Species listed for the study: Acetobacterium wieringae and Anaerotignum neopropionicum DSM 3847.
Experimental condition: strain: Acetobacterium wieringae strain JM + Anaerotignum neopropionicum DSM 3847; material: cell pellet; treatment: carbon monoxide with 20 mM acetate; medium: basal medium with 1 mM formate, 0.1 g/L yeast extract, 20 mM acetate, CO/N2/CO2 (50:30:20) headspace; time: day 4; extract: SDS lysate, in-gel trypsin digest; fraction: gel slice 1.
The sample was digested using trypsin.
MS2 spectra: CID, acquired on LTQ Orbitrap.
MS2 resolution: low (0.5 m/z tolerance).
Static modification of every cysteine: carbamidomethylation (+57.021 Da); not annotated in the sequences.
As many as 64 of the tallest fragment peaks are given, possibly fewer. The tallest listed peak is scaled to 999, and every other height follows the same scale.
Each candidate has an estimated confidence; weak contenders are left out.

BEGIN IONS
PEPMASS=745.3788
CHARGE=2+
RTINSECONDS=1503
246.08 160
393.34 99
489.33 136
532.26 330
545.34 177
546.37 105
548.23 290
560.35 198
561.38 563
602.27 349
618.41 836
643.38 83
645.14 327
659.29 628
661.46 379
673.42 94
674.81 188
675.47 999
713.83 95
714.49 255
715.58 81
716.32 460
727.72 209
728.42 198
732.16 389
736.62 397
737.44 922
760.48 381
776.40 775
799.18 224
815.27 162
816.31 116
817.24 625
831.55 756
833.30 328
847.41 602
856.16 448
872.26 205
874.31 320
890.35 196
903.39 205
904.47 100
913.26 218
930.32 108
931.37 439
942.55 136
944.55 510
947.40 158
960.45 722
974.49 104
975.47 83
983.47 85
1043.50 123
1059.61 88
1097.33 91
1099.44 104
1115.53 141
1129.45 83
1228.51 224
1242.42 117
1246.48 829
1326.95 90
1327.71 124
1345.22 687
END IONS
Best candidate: ASNDQATEIAQITK
Confidence in the match: probable
Competing matches: -
Calculated mass: 1488.7420 Da
Intensity explained: 14%
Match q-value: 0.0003
Measured neutral mass: 1488.743 Da
Ions assigned: 489.33: y4 | 560.35: y5 | 673.42: y6 | 736.62: prec-H2O 2+ | 799.18: b8-H2O | 817.24: b8 | 903.39: y8 | 904.47: y8 isotope | 913.26: b9-NH3 | 930.32: b9 | 974.49: y9 | 983.47: b10-H2O | 1129.45: b11 | 1242.42: b12